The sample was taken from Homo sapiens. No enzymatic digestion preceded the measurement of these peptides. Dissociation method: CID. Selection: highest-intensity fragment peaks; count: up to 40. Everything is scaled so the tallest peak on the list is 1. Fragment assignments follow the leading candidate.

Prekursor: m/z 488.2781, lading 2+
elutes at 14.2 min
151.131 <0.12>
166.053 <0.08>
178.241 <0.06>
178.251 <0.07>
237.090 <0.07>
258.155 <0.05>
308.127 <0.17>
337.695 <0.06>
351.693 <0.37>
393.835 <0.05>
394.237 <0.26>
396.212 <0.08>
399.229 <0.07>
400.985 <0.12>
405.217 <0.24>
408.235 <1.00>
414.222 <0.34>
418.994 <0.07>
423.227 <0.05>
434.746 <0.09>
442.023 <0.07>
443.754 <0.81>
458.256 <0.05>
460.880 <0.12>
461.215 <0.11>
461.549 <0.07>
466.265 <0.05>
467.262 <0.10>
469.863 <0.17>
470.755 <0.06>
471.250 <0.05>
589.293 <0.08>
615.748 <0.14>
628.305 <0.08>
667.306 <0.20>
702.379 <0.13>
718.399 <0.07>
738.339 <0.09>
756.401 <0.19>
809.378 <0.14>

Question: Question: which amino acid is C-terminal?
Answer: Alanine (A).

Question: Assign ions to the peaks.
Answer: 258.155: b2; 351.693: b6^2+; 399.229: b7-18^2+; 408.235: b7^2+; 434.746: b8-18^2+; 443.754: b8^2+; 589.293: b5; 702.379: b6; 718.399: y7

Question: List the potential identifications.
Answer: TRHGHLIAA
Probability correct: 0.99